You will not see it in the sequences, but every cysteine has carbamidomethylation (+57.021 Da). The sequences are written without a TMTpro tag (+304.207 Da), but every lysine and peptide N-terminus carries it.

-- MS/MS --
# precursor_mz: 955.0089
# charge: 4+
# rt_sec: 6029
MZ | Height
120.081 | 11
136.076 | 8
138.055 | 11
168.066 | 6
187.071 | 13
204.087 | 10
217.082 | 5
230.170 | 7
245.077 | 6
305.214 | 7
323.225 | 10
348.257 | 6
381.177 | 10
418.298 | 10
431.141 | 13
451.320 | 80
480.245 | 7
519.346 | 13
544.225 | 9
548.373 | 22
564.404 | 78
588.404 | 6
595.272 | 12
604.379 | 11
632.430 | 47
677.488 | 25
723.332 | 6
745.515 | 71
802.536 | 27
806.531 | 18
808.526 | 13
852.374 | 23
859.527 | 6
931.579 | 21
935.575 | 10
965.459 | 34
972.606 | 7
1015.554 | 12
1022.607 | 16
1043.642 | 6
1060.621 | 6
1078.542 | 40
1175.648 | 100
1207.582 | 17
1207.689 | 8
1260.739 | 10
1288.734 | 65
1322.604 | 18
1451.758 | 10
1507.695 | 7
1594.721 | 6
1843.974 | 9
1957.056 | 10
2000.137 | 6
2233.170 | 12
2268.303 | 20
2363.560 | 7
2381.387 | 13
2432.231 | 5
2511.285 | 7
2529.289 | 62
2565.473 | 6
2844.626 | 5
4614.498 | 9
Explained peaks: 451.320 [y1 +K], 564.404 [y2 +L], 677.488 [y3 +I], 806.531 [y4 +E], 935.575 [y5 +E], 1022.607 [y6 +S], 1207.689 [y8 +GQ], 1451.758 [y10 +ED], 2432.231 [y19], 2529.289 [y20 +P], 418.298 [b1 +L], 519.346 [b2 +T], 632.430 [b3 +I], 745.515 [b4 +I], 802.536 [b5 +G], 931.579 [b6 +E], 1060.621 [b7 +E], 1175.648 [b8 +D], 1288.734 [b9 +L], 2511.285 [y20-H2O], 1260.739 [a9], 187.071 [int(GE)], 217.082 [int(SE)], 245.077 [int(ED)], 381.177 [int(PPGE)], 431.141 [int(GEED)], 480.245 [int(PPGEV)], 595.272 [int(PPGEVD)], 305.214 [tag ion]
Best candidate: LTIIGEEDLPPGEVDQELIEDGQSEEILK
Match confidence: very strong
Modifications: only the fixed ones
Elemental formula: C155[13C]14H276N34[15N]4O60
Monoisotopic mass: 3816.0065 Da
Error: -0.0 ppm
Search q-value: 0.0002
Species: Rattus norvegicus

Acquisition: Sampled organism(s): Rattus norvegicus. Experimental condition: material: hippocampus; time: young adult (8 weeks old at start); tmt mix: ethanol gavage and water gavage rats; fraction: 12. Cleavage enzyme: trypsin. Spectra were acquired on Q Exactive HF.